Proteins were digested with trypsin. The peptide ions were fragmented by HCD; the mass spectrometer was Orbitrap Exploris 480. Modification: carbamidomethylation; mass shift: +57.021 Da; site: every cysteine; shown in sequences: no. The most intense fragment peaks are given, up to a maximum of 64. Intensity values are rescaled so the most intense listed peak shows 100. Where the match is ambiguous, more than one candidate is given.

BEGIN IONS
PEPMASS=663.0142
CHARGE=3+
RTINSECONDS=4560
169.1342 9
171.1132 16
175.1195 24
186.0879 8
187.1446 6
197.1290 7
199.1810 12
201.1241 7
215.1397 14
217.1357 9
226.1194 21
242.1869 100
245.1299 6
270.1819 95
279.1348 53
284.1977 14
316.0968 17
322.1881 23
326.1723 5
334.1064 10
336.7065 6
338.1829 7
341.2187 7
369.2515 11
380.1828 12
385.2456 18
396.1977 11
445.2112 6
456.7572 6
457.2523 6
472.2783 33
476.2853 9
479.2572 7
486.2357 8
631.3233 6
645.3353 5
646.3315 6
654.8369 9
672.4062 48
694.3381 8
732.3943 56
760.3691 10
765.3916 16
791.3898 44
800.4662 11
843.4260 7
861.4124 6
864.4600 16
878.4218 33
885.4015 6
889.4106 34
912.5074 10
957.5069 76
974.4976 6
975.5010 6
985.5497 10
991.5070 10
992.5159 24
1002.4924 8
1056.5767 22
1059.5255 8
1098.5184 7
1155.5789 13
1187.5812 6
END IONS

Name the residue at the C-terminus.
R (arginine).

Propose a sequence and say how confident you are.
1) TREIMEEIGQQPVSLTR (99%)

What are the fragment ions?
y1 175.1195; y4 476.2853; y6 672.4062; y6(2+) 336.7065; y7 800.4662; y9 985.5497; b5 631.3233; b6 760.3691; b7 889.4106; b7(2+) 445.2112; b8 1002.4924; b9 1059.5255; b10 1187.5812; b14-NH3(2+) 791.3898; a7 861.4124; a8 974.4976; a8 M+1 975.5010

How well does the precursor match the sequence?
Computed m/z 663.0141, giving +0.2 ppm error.